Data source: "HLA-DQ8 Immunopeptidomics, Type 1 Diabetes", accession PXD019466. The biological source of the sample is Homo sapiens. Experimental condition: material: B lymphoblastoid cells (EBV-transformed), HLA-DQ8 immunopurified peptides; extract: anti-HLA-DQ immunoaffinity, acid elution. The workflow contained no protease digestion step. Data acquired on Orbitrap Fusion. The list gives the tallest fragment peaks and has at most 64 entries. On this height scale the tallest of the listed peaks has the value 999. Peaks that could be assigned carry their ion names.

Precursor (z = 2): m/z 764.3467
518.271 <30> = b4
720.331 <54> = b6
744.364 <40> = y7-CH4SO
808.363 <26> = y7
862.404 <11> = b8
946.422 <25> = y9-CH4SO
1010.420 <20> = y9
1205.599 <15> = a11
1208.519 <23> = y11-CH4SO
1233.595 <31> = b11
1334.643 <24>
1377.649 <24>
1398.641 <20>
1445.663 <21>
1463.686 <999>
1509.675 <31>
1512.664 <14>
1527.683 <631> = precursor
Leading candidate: VRFDSDAASQRM[Oxidation]E, 90%
Mods: oxidation on M12
Chemical formula: C61H98N20O24S
Precursor mass error: +0.3 ppm
Share of listed intensity explained: 44%
Measured neutral mass: 1526.679 Da